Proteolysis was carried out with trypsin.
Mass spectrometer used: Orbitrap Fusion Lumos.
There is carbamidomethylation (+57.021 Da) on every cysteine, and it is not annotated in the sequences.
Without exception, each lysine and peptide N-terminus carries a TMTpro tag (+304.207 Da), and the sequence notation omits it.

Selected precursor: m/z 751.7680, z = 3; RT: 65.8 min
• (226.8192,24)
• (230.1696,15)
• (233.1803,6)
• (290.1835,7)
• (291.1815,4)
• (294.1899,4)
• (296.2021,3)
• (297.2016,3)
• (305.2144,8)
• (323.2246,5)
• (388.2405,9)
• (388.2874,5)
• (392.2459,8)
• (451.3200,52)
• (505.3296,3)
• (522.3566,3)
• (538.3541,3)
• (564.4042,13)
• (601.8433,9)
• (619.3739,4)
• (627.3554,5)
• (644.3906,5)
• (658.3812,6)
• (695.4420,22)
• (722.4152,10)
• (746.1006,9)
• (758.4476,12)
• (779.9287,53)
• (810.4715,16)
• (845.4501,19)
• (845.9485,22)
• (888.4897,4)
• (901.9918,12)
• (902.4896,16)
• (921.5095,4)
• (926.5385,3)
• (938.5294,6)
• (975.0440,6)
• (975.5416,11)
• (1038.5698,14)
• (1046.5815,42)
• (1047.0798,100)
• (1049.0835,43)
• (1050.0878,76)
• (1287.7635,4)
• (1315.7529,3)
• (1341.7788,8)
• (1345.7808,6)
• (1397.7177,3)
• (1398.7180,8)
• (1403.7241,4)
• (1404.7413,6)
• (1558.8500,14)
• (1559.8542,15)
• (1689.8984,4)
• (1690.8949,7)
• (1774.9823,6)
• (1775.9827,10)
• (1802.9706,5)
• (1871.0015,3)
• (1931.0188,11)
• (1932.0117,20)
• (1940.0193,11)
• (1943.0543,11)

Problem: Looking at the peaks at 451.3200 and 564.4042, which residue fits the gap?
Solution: The separation is 113.0842, consistent with leucine or isoleucine (L/I) at residue mass 113.0841.

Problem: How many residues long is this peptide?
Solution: 15 amino acid residues.

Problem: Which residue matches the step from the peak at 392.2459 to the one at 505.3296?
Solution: Observed 113.0837, residue mass 113.0841, matched to leucine or isoleucine (L/I).

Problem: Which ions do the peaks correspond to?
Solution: 779.93 [b(12)(2+)], 451.32 [y(1)], 845.95 [b(13)(2+) isotope], 695.44 [y(3)], 845.45 [b(13)(2+)], 902.49 [b(14)(2+) isotope], 810.47 [y(4)], 1559.85 [b(12) isotope], 1558.85 [b(12)], 564.40 [y(2)], 758.45 [b(4)-NH3], 901.99 [b(14)(2+)], 1775.98 [a(14) isotope], 722.42 [b(11)(2+)], 601.84 [b(9)(2+)], 388.24 [b(4)(2+)], 392.25 [b(1)], 305.21 [whole tag], 1690.89 [b(13) isotope], 938.53 [y(5)], 658.38 [b(10)(2+)], 1774.98 [a(14)], 627.36 [y(8)(2+)], 1802.97 [b(14)], 1689.90 [b(13)], 619.37 [b(3)], 921.51 [y(5)-NH3], 1287.76 [a(10)], 505.33 [b(2)], 1315.75 [b(10)], 926.54 [b(6)-NH3]

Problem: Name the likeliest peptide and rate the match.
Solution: SLNRPAGTTIQDMIK - 0.99

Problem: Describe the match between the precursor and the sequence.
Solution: Against the calculated m/z of 751.7675, the error is +0.6 ppm.